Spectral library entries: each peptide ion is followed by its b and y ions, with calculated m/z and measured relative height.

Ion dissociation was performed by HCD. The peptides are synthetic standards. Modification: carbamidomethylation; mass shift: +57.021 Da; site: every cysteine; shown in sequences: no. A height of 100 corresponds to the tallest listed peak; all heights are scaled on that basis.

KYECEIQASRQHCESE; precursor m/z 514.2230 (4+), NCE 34
	[148.060]=78 y1
	[235.092]=26 y2
	[291.123]=3 b4++
	[292.166]=17 b2
	[355.644]=5 b5++
	[364.135]=3 y3
	[412.186]=26 b6++
	[421.208]=46 b3
	[448.870]=3 y11+++
	[473.196]=3 y7++
	[476.216]=5 b7++
	[516.712]=9 y8++
	[524.166]=15 y4
	[552.230]=69 y9++
	[555.250]=6 b9++
	[581.239]=47 b4
	[607.267]=73 b14+++
	[616.260]=100 y10++
	[636.277]=6 b15+++
	[661.225]=8 y5
	[672.802]=23 y11++
	[710.281]=100 b5
	[737.323]=3 y12++
	[765.860]=4 b12++
	[823.365]=12 b6
	[1032.416]=6 y8
	[1103.453]=4 y9

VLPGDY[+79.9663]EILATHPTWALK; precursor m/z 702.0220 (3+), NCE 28
	[147.113]=19 y1
	[213.160]=25 b2
	[260.197]=6 y2
	[426.740]=12 y7++
	[477.264]=6 y8++
	[512.782]=12 y9++
	[569.324]=6 y10++
	[715.414]=81 y6
	[852.473]=19 y7
	[897.927]=25 y15++
	[946.453]=100 y16++
	[953.520]=19 y8
	[1024.557]=19 y9
	[1137.641]=12 y10

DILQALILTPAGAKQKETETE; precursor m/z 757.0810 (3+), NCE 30
	[148.060]=19 y1
	[229.118]=80 b2
	[249.108]=11 y2
	[342.202]=34 b3
	[470.261]=16 b4
	[479.198]=4 y4
	[541.298]=40 b5
	[560.778]=3 y10++
	[644.823]=76 y12++
	[654.382]=16 b6
	[695.346]=59 y13++
	[736.336]=6 y6
	[751.888]=72 y14++
	[767.466]=8 b7
	[808.430]=85 y15++
	[864.973]=66 y16++
	[900.491]=100 y17++
	[964.520]=45 y18++
	[1021.062]=22 y19++
	[1120.548]=6 y10
	[1288.638]=36 y12
	[1389.686]=7 y13

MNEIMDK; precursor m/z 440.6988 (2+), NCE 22
	[147.113]=8 y1
	[246.091]=27 b2
	[262.140]=13 y2
	[375.133]=13 b3
	[375.179]=3 y6++
	[393.180]=31 y3
	[488.217]=6 b4
	[506.264]=23 y4
	[635.307]=56 y5
	[749.350]=100 y6

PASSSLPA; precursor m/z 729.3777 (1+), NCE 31
	[169.097]=59 b2
	[187.108]=80 y2
	[256.129]=100 b3
	[343.161]=61 b4
	[430.193]=100 b5
	[543.277]=91 b6
	[640.330]=11 b7

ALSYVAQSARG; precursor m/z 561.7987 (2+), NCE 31
	[185.128]=36 b2
	[232.140]=3 y2
	[272.160]=20 b3
	[303.178]=5 y3
	[344.690]=2 y7++
	[390.210]=17 y4
	[426.222]=1 y8++
	[435.224]=3 b4
	[518.268]=27 y5
	[534.292]=2 b5
	[589.305]=100 y6
	[688.374]=63 y7
	[851.437]=27 y8
	[938.469]=71 y9

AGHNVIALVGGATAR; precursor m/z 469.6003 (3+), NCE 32
	[175.119]=6 y1
	[246.156]=2 y2
	[266.125]=2 b3
	[296.664]=1 b6++
	[316.180]=2 y7++
	[332.182]=3 b7++
	[347.204]=6 y3
	[380.168]=5 b4
	[388.724]=1 b8++
	[418.241]=5 y4
	[475.262]=20 y5
	[479.236]=12 b5
	[532.284]=100 y6
	[592.320]=10 b6
	[631.352]=21 y7
	[663.357]=32 b7
	[744.436]=3 y8
	[776.441]=15 b8
	[815.473]=2 y9

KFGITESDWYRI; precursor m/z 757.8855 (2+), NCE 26
	[276.171]=25 b2
	[446.276]=38 b4
	[637.346]=50 y4
	[692.338]=25 b11++
	[693.838]=12 y11++
	[839.405]=25 y6
	[878.425]=25 b8
	[968.447]=25 y7
	[1069.495]=100 y8
	[1239.600]=75 y10
	[1386.669]=50 y11

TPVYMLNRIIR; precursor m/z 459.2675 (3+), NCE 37
	[175.119]=28 y1
	[199.108]=8 b2
	[288.203]=4 y2
	[298.176]=2 b3
	[336.219]=2 y5++
	[392.761]=6 y6++
	[401.287]=5 y3
	[458.281]=18 y7++
	[539.813]=100 y8++
	[589.347]=72 y9++
	[637.874]=15 y10++
	[671.431]=1 y5
	[784.515]=2 y6
	[915.556]=1 y7
	[1078.619]=1 y8

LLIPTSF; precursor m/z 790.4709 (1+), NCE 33
	[166.086]=3 y1
	[227.175]=32 b2
	[253.118]=21 y2
	[340.259]=3 b3
	[354.166]=12 y3
	[451.219]=100 y4
	[564.303]=10 y5

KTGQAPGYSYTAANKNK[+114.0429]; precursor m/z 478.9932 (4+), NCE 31
	[131.081]=1 y1++
	[208.119]=7 b4++
	[230.150]=4 b2
	[243.637]=4 b5++
	[261.156]=21 y1
	[287.171]=3 b3
	[292.164]=4 b6++
	[320.674]=3 b7++
	[344.690]=9 y5++
	[375.199]=20 y2
	[380.209]=10 y6++
	[415.230]=41 b4
	[430.733]=14 y7++
	[445.722]=4 b9++
	[486.267]=100 b5
	[503.294]=22 y3
	[512.265]=7 y8++
	[527.254]=3 b10++
	[555.781]=5 y9++
	[577.777]=2 b11++
	[617.337]=45 y4
	[637.312]=4 y10++
	[640.341]=69 b7
	[648.815]=5 b13++
	[665.823]=4 y11++
	[688.374]=57 y5
	[705.836]=9 b14++
	[714.349]=20 y12++
	[759.411]=45 y6
	[803.405]=23 b8
	[860.458]=28 y7
	[890.437]=12 b9
	[1023.522]=4 y8
	[1053.500]=3 b10
	[1110.554]=5 y9